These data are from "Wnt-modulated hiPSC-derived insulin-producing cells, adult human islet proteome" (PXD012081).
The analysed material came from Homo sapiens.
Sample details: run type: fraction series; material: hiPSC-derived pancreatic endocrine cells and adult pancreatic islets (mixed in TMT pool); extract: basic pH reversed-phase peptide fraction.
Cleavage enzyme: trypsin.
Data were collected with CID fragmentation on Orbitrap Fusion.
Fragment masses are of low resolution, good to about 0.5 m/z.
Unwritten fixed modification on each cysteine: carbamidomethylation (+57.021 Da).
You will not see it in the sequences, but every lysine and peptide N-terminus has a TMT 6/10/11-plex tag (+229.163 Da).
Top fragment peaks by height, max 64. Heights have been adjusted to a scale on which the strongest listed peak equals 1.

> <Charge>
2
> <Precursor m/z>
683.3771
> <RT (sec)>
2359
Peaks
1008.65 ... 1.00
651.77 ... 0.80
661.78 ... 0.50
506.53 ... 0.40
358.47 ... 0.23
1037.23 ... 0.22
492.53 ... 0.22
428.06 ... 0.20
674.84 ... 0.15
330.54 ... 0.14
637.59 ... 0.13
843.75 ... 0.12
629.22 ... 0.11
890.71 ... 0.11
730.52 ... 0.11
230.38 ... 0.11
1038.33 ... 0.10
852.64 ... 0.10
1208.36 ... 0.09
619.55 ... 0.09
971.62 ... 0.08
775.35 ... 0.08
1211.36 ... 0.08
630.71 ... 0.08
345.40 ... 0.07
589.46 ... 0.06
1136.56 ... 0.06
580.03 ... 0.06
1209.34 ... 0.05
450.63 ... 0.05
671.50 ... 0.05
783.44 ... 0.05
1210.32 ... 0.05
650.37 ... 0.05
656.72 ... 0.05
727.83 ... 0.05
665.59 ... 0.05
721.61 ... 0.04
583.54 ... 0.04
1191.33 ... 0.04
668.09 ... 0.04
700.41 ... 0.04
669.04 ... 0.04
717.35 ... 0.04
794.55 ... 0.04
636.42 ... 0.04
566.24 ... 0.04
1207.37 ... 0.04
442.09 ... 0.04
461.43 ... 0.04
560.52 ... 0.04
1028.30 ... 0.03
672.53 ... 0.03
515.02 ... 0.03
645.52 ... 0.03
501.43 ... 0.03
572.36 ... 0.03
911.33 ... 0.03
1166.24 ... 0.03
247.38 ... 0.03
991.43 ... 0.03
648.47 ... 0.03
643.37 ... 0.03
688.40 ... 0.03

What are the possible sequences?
{"QPQFIQGYR": "99%"}

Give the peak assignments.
{"1008.65": "y8", "358.47": "b1", "843.75": "b5", "730.52": "b4", "971.62": "b6", "783.44": "y6", "583.54": "b3", "636.42": "y5"}

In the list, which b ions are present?
b1, b3, b4, b5 and b6.

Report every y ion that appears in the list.
y5, y6 and y8.